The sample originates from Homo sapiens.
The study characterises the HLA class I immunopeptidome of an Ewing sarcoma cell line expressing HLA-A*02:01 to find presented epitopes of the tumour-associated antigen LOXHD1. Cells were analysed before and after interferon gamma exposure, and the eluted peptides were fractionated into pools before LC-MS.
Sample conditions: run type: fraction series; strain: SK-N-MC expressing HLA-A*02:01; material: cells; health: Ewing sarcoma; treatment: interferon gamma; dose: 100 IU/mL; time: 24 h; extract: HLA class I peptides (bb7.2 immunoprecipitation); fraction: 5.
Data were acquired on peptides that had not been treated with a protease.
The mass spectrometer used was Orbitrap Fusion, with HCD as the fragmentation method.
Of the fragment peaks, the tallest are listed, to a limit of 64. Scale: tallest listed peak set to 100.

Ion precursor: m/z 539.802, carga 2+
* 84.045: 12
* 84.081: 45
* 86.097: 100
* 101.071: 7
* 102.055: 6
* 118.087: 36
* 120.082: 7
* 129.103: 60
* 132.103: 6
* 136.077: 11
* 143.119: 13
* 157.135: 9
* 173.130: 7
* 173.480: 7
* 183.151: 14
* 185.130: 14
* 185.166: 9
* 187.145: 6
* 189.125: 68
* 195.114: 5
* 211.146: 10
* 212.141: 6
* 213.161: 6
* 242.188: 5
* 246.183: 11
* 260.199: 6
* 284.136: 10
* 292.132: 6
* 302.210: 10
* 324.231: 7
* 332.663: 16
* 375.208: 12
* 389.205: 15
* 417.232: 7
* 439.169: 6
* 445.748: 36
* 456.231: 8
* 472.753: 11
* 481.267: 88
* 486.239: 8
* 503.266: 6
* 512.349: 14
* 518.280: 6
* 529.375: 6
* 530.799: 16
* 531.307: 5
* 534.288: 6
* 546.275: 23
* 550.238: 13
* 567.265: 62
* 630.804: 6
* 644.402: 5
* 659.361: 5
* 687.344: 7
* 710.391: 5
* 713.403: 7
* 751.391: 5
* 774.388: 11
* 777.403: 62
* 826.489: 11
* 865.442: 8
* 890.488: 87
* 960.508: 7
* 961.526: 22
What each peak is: 118.09 is y1, 189.13 is y2, 302.21 is y3, 512.35 is y5, 567.27 is b4, 284.14 is b4^2+, 332.66 is b5^2+, 777.40 is b6, 389.21 is b6^2+, 890.49 is b7, 445.75 is b7^2+, 961.53 is b8, 481.27 is b8^2+, 212.14 is b2-CH4SO, 375.21 is b3-CH4SO, 503.27 is b4-CH4SO, 550.24 is b4-NH3, 713.40 is b6-CH4SO, 826.49 is b7-CH4SO, 472.75 is b8-NH3^2+, 530.80 is precursor-H2O^2+, 157.14 is internal LA-CO, 183.15 is internal PL-CO, 185.13 is internal LA, 211.15 is internal PL, 292.13 is internal YQ, 324.23 is internal PLL, 439.17 is internal M(ox)YQ, 84.05 is Q-NH3 immonium, 84.08 is K-NH3 immonium, 86.10 is L/I immonium, 101.07 is Q immonium, 136.08 is Y immonium
First choice: KM(ox)YQPLLAV (prob. 99%)
PTMs: oxidation on M2; Elemental formula: C50H83N11O13S; Monoisotopic mass: 1077.5893 Da; Share of listed intensity explained: 75%; Cleavages seen: 5 of 8; Species: Homo sapiens; Measured neutral mass: 1077.589 Da; Order not fixed by the main ion series: K1-Q4